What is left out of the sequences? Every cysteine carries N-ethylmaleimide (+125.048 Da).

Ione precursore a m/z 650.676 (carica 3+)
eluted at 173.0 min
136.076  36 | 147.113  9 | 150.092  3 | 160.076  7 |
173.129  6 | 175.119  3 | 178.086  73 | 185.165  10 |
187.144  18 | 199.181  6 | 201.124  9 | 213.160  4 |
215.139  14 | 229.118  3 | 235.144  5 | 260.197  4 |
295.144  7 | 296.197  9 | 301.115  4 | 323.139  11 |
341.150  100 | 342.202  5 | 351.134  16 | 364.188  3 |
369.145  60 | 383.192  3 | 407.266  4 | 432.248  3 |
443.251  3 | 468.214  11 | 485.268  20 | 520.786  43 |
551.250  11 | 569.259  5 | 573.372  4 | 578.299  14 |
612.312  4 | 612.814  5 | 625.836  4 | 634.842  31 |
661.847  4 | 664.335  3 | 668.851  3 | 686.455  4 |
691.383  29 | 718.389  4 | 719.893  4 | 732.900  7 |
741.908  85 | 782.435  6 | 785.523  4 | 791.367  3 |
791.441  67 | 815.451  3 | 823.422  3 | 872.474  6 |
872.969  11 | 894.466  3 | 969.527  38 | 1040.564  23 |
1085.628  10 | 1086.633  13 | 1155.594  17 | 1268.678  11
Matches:
  [Acetyl]-YYVTIIDAPGHRDFIK	85%
Molecular formula: C92H136N22O25
Share of listed intensity explained: 85%
Measured neutral mass: 1949.006 Da
Order taken from the database: H11-D13
Ion assignments: 136.076 Imm-Y | 147.113 y1 | 173.129 int. VT-CO | 178.086 a1 | 187.144 int. TI-CO | 201.124 int. VT | 215.139 int. TI | 229.118 int. ID | 260.197 y2 | 341.150 a2 | 342.202 int. IID | 351.134 b2-H2O | 364.188 int. YVT | 369.145 b2 | 407.266 y3 | 443.251 int. TIID | 468.214 b3 | 485.268 y8^2 | 520.786 y9^2 | 551.250 b4-H2O | 569.259 b4 | 578.299 y10^2 | 625.836 y11-H2O^2 | 634.842 y11^2 | 664.335 b5-H2O | 691.383 y12^2 | 732.900 y13-H2O^2 | 741.908 y13^2 | 782.435 y14-H2O^2 | 791.441 y14^2 | 815.451 y6 | 872.474 y7 | 872.969 y15^2 | 969.527 y8 | 1040.564 y9 | 1155.594 y10 | 1268.678 y11

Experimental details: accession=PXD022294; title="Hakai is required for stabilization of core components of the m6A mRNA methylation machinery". Sample source (organism): Drosophila melanogaster. Experimental condition: strain: S2R+; material: cells; genotype: control knockdown (lacZ dsRNA). Enzyme: trypsin. Acquisition: HCD on Q Exactive Plus.